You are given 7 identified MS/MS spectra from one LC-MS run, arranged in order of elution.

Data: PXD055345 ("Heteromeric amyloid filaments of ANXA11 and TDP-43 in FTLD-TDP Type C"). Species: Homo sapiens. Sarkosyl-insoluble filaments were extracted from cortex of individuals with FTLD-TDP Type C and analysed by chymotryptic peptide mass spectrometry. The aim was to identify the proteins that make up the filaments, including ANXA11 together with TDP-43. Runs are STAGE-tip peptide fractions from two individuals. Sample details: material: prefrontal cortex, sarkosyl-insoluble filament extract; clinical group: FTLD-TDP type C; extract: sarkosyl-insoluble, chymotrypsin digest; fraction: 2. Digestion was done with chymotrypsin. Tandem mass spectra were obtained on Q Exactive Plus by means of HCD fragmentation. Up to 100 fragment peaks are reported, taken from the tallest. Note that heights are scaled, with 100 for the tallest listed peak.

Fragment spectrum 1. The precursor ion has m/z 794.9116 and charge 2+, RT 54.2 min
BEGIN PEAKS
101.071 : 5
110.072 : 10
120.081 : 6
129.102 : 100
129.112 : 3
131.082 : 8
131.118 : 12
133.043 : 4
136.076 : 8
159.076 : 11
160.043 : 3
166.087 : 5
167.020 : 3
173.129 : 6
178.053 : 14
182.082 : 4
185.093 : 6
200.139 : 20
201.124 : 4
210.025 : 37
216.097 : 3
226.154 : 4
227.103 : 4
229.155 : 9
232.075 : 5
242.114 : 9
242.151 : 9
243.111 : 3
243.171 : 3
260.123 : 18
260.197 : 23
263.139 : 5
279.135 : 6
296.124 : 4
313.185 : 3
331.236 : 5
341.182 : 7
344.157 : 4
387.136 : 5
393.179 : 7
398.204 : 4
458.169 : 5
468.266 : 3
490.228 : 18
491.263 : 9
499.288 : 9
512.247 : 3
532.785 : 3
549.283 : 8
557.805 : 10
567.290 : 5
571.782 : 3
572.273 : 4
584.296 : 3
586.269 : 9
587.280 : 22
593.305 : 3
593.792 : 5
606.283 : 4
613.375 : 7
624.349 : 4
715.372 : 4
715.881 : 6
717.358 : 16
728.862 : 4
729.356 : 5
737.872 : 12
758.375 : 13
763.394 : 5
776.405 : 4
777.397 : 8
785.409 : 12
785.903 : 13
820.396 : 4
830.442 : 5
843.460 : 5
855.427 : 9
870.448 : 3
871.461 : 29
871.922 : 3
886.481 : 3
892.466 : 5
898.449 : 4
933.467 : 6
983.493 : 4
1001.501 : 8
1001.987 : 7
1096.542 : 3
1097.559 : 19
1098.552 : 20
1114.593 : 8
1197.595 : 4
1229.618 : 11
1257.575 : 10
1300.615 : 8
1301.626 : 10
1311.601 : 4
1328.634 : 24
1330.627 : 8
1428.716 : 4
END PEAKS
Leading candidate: SATVDQRLPEC(+57.02)AKL with an M+1 precursor
Assignment confidence: 99%
Source protein: 26S proteasome non-ATPase regulatory subunit 12 (PSMD12, O00232)
Location: 21-34
Ions assigned:
260.197 y2
331.236 y3
491.263 y4
717.358 y6
830.442 y7
1114.593 y9
557.805 y9++
1229.618 y10
715.372 y12++
159.076 b2
260.123 b3
758.375 b7
871.461 b8
1097.559 b10
549.283 b10++
1257.575 b11
1328.634 b12
728.862 b13++
243.171 y2-NH3
242.114 b3-H2O
341.182 b4-H2O
1311.601 b12-NH3
131.082 a2
843.460 a8
785.409 p-H2O++
785.903 p-NH3++
387.136 internal PEC(+57.02)
458.169 internal PEC(+57.02)A
101.071 imm. Q
129.112 imm. R
133.043 imm. C(cam)

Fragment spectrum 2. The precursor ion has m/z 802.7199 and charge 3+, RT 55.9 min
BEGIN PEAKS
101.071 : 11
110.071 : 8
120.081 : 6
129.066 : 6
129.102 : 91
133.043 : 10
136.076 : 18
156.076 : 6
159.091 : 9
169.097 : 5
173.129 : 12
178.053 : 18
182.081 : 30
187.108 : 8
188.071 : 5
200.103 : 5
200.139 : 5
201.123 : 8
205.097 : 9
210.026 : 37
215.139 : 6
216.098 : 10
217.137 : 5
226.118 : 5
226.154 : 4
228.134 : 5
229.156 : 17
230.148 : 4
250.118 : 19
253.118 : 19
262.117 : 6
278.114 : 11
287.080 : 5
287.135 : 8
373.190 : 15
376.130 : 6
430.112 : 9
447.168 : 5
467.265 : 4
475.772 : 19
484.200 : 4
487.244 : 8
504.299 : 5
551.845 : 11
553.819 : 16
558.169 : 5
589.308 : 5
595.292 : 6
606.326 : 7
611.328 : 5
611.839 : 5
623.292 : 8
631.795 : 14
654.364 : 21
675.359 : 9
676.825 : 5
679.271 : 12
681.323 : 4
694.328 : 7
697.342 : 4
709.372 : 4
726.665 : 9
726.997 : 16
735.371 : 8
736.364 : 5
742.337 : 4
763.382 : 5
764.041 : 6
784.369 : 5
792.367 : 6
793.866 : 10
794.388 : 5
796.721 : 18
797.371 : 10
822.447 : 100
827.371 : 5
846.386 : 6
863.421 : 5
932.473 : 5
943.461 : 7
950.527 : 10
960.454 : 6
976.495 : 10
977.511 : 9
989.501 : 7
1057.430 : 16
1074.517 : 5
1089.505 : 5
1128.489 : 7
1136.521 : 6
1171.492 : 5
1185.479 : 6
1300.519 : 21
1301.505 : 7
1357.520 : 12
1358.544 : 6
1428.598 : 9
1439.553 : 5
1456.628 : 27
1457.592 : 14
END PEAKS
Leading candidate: SGWRPNEDDAGN(+0.98)GVKPAPGRDPL
Assignment confidence: 99%
Precursor mass error: +0.8 ppm
Source protein: C-Jun-amino-terminal kinase-interacting protein 3 (MAPK8IP3, Q9UPT6)
Location: 716-738
Ions assigned:
229.156 y2
654.364 y6
822.447 y8
950.527 y9
475.772 y9++
553.819 y11++
611.328 y12++
675.359 y14++
960.454 y19++
487.244 b4
827.371 b7
1057.430 b9
1128.489 b10
1185.479 b11
1300.519 b12
1357.520 b13
679.271 b13++
1456.628 b14
1089.505 b21++
467.265 y9-NH3++
846.386 y17-NH3++
681.323 b6-NH3
796.721 p-H2O+++
226.118 internal APG
159.091 imm. W

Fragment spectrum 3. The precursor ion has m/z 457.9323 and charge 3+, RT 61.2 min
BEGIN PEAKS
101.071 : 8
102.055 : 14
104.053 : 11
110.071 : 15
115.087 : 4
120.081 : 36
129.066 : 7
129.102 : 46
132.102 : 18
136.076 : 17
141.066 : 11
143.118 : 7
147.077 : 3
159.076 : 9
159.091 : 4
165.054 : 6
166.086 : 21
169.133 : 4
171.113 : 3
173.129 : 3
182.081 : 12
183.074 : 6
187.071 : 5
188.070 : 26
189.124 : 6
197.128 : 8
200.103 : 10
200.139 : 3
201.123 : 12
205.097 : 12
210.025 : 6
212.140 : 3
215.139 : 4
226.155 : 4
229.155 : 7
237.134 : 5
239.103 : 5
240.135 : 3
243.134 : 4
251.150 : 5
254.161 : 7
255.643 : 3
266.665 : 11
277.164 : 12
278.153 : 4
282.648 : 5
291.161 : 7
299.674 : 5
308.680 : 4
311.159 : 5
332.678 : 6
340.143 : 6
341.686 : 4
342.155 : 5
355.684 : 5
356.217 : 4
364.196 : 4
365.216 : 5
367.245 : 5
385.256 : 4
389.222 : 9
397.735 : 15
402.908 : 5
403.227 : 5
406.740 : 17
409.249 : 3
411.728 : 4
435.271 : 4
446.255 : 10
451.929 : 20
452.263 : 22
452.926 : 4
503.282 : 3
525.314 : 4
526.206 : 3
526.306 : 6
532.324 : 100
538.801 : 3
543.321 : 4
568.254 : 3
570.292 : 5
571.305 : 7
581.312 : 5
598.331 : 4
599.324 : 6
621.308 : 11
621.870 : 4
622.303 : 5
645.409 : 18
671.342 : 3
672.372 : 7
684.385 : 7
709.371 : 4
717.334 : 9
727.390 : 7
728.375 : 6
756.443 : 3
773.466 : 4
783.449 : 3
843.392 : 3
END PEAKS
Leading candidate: EGRKGAQLPRIF
Assignment confidence: 99%
Precursor mass error: -2.3 ppm
Source protein: Phosphoenolpyruvate carboxykinase [GTP], mitochondrial (PCK2, Q16822)
Location: 519-530
Ions assigned:
166.086 y1
435.271 y3
532.324 y4
266.665 y4++
645.409 y5
773.466 y6
621.870 y11++
187.071 b2
599.324 b6
727.390 b7
364.196 b7++
756.443 y6-NH3
255.643 b5-H2O++
581.312 b6-H2O
291.161 b6-H2O++
709.371 b7-H2O
355.684 b7-NH3++
411.728 b8-H2O++
538.801 b10-NH3++
102.055 a1
159.076 a2
451.929 p-H2O+++
367.245 internal LPR
101.071 imm. Q
120.081 imm. F
452.263 p-H2O+++ 13C

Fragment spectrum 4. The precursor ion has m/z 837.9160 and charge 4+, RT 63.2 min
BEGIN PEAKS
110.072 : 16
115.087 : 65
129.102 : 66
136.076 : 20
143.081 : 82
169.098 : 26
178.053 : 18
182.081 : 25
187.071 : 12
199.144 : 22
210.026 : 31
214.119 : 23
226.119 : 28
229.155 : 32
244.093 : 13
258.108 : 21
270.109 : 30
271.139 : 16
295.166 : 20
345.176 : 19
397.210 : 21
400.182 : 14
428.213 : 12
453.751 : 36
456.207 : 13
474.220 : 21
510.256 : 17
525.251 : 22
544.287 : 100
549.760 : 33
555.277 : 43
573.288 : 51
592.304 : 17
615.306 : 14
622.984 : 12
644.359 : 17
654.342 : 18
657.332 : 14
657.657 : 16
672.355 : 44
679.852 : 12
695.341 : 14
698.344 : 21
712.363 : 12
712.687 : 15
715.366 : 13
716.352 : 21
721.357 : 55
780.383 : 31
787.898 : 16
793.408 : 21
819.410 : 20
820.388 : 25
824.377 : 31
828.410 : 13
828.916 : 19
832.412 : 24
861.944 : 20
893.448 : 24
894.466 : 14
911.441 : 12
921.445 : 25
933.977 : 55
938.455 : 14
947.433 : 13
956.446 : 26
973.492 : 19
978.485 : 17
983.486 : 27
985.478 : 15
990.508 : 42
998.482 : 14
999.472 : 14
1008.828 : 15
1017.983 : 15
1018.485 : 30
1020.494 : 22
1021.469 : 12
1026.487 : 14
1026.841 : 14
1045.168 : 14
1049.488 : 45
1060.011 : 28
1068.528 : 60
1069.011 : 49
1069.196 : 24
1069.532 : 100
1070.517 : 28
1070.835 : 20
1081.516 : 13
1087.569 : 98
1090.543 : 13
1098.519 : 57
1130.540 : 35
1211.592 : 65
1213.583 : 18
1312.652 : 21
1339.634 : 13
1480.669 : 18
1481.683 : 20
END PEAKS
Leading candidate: AAAGEGLERQDLPGDPAKEEPQPPPQHHVLY with an M+2 precursor
Assignment confidence: 98%
Source protein: Mitochondrial protein C2orf69 (C2orf69, Q8N8R5)
Location: 75-105
Ions assigned:
182.081 y1
295.166 y2
893.448 y7
990.508 y8
1087.569 y9
544.287 y9++
721.357 y12++
933.977 y16++
622.984 y16+++
1068.528 y19++
712.687 y19+++
1045.168 y28+++
143.081 b2
214.119 b3
271.139 b4
400.182 b5
428.213 b9++
983.486 b10
1098.519 b11
549.760 b11++
1211.592 b12
1017.983 b20++
1130.540 b22++
973.492 y8-NH3
712.363 y12-H2O++
1060.011 y19-NH3++
780.383 b16-H2O++
115.087 a2
1070.517 a11
169.098 internal PA
187.071 internal GE
226.119 internal PQ
244.093 internal QD
258.108 internal AGE
270.109 internal PGD
555.277 internal PAKEE
110.072 imm. H
136.076 imm. Y
1018.485 b20++ 13C

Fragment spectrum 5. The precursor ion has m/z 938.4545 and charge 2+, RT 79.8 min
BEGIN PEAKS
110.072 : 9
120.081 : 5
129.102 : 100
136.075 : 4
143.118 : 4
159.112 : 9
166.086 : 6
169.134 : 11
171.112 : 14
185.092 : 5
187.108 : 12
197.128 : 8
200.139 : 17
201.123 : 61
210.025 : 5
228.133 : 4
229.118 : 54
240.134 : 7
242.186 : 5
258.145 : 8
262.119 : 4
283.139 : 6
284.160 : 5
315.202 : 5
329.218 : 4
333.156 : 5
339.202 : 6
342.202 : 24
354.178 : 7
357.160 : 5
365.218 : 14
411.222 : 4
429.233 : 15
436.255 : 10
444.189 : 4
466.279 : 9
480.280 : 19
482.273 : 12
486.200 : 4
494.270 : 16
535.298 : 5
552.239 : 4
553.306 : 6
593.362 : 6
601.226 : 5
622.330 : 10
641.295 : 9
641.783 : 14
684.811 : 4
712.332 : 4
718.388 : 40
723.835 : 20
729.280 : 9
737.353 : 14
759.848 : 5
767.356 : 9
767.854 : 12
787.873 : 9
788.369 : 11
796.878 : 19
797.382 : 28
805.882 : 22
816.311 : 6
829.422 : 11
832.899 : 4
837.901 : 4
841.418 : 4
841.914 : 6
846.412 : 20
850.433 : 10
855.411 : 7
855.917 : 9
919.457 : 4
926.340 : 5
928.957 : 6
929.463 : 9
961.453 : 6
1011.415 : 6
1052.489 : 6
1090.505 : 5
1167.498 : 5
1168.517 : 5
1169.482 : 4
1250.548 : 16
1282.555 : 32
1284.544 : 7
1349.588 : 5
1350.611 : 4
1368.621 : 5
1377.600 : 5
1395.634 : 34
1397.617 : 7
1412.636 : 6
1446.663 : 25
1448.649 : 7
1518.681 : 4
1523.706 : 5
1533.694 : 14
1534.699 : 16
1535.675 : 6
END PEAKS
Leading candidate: VASVHQDLSDDDIKSVF with an M+1 precursor
Assignment confidence: 90%
Source protein: Poly(U)-binding-splicing factor PUF60 (PUF60, Q9UHX1)
Location: 230-246
Ions assigned:
166.086 y1
480.280 y4
593.362 y5
1518.681 y13
759.848 y13++
171.112 b2
258.145 b3
494.270 b5
622.330 b6
737.353 b7
850.433 b8
1052.489 b10
1282.555 b12
641.783 b12++
1395.634 b13
1523.706 b14
805.882 b15++
855.411 b16++
240.134 b3-H2O
339.202 b4-H2O
919.457 b9-H2O
796.878 b15-H2O++
797.382 b15-NH3++
846.412 b16-H2O++
143.118 a2
466.279 a5
928.957 p-H2O++
929.463 p-NH3++
315.202 internal KSV
329.218 internal IKS
110.072 imm. H
120.081 imm. F
855.917 b16++ 13C
Probable co-eluting peptide: DIISPVC(+57.02)EDQPGQAKAF (2+, m/z 937.95): b2 229.118, b3 342.202, y3 365.218, b4 429.233, y4 436.255, y7 718.388, y10 1090.505, y11 1250.548, y13 1446.663, y14 1533.694

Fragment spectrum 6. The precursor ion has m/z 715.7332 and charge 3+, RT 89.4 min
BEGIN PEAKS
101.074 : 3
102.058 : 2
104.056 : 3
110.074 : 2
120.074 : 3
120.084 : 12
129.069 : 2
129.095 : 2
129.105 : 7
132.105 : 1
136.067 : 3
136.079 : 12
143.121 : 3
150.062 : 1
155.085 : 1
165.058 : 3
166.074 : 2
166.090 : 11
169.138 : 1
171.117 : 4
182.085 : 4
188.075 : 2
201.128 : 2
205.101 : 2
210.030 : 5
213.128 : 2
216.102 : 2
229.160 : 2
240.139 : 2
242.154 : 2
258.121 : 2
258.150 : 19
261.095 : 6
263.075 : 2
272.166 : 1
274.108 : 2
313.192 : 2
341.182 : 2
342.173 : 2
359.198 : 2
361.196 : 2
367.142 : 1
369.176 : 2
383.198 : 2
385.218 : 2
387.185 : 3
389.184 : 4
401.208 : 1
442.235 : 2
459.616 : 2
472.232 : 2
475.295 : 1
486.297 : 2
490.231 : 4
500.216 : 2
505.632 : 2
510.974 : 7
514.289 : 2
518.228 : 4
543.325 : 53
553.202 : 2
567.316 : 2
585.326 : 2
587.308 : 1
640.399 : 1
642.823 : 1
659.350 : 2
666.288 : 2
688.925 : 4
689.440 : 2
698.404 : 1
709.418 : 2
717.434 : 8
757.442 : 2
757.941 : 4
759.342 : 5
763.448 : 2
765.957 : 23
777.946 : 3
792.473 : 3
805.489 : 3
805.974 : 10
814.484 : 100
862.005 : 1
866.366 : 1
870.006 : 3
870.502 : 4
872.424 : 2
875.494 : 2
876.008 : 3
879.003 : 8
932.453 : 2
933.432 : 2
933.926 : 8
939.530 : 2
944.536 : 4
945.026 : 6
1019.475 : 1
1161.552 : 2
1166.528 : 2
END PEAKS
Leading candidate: SGLMEPPGPSTPIVQRPRIL
Assignment confidence: 90%
Precursor mass error: +0.1 ppm
Source protein: Synapsin-3 (SYN3, O14994)
Location: 75-94
Ions assigned:
640.399 y11++
688.925 y12++
717.434 y13++
765.957 y14++
814.484 y15++
879.003 y16++
944.536 y17++
258.150 b3
389.184 b4
518.228 b5
757.442 y14-NH3++
805.489 y15-H2O++
805.974 y15-NH3++
870.006 y16-H2O++
870.502 y16-NH3++
240.139 b3-H2O
500.216 b5-H2O
490.231 a5

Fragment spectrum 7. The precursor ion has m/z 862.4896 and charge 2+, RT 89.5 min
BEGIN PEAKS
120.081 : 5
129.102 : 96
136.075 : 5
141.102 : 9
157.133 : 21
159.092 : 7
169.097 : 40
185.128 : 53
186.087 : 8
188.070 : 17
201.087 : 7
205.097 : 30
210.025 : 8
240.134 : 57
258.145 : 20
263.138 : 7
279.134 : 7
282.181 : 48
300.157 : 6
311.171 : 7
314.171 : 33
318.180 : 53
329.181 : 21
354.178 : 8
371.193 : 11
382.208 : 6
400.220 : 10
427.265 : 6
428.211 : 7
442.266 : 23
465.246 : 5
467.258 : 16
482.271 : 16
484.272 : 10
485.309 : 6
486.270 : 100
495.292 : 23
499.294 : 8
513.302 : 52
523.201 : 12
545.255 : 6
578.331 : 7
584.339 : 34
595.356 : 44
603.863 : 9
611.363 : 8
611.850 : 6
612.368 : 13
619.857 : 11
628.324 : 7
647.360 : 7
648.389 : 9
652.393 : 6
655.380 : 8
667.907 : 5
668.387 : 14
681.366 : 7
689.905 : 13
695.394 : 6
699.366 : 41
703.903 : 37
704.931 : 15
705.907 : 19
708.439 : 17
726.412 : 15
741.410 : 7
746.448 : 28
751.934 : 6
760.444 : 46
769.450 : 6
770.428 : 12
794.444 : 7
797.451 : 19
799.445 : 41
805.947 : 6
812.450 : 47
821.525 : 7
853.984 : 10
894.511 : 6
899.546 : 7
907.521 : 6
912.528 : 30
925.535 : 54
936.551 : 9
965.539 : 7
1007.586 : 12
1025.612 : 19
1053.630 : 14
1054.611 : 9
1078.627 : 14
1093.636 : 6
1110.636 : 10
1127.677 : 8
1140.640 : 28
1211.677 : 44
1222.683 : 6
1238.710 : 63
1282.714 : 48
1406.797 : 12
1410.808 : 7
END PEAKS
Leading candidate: IAEKAADIIKGQPALW
Assignment confidence: 99%
Precursor mass error: -1.3 ppm
Source protein: Choline dehydrogenase, mitochondrial (CHDH, Q8NE62)
Location: 563-578
Ions assigned:
205.097 y1
318.180 y2
486.270 y4
799.445 y7
912.528 y8
1025.612 y9
1140.640 y10
1211.677 y11
1282.714 y12
1410.808 y13
705.907 y13++
770.428 y14++
805.947 y15++
185.128 b2
314.171 b3
442.266 b4
513.302 b5
584.339 b6
699.366 b7
812.450 b8
925.535 b9
1053.630 b10
1238.710 b12
619.857 b12++
668.387 b13++
1406.797 b14
703.903 b14++
760.444 b15++
495.292 b5-H2O
794.444 b8-H2O
907.521 b9-H2O
695.394 b14-NH3++
751.934 b15-NH3++
157.133 a2
485.309 a5
141.102 internal PA-CO
169.097 internal PA
186.087 internal GQ
201.087 internal AE
240.134 internal EK-H2O
258.145 internal EK
282.181 internal PAL
300.157 internal ADI
311.171 internal AEK-H2O
329.181 internal AEK
354.178 internal GQPA
371.193 internal AADI
400.220 internal AEKA
427.265 internal IKGQ
159.092 imm. W